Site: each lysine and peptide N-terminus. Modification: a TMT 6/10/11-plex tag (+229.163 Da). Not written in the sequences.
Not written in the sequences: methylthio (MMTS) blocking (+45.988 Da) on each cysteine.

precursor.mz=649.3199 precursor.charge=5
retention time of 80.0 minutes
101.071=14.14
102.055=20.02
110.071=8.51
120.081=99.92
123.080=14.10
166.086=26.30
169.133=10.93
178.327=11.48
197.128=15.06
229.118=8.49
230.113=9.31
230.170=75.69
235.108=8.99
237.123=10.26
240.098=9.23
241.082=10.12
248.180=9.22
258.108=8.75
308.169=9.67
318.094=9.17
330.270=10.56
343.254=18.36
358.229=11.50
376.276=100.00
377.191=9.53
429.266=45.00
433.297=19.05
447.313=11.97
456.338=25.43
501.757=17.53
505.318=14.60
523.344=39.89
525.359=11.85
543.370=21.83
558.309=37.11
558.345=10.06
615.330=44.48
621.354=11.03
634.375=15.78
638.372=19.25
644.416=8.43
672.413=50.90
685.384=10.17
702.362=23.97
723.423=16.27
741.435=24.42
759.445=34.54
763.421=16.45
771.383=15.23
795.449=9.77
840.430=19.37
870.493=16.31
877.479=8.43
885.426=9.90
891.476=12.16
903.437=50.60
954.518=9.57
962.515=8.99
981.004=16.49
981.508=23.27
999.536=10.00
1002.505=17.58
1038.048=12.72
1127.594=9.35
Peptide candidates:
#1 AGAEGSSNVFSM[+15.9949]FDQTQIQEFKEAF (very strong, 99%)
Formula: C138[13C]8H218N32[15N]2O47S | Precursor mass error: -0.4 ppm | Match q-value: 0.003 | Protein match: Myosin regulatory light chain 11 (Myl11, P97457) | Taxon: Mus musculus | Observed mass: 3241.563 Da | Peptide ends: one end was not made by the enzyme | Order not shown by the fragments: A1-G2, S7-N8, F10-I18, K22-E23
Peak assignments:
- imm Q, 101.071
- imm E, 102.055
- imm F, 120.081
- y1, 166.086
- cleaved tag, 230.170
- y2, 237.123
- internal-GAE-H2O, 240.098
- internal-GAE, 258.108
- b2, 358.229
- b3, 429.266
- b4, 558.309
- internal-KEA, 558.345
- b5, 615.330
- internal-EFK, 634.375
- b6, 702.362
- y4, 723.423
- internal-EFKE, 763.421
- b7-H2O, 771.383
- y5, 870.493
- b8-H2O, 885.426
- b8, 903.437
- y6, 999.536
- b9, 1002.505
- y7, 1127.594

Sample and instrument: The biological material was derived from Mus musculus. Sample conditions: strain: C57BL/6J; material: quadriceps muscle; extract: TiO2 phosphopeptide enrichment (acetyl-lysine flow-through); sex: male; mixed groups: young, aged, aged + Corylin, pooled reference. Enzyme: trypsin. Which instrument? Orbitrap Fusion Lumos.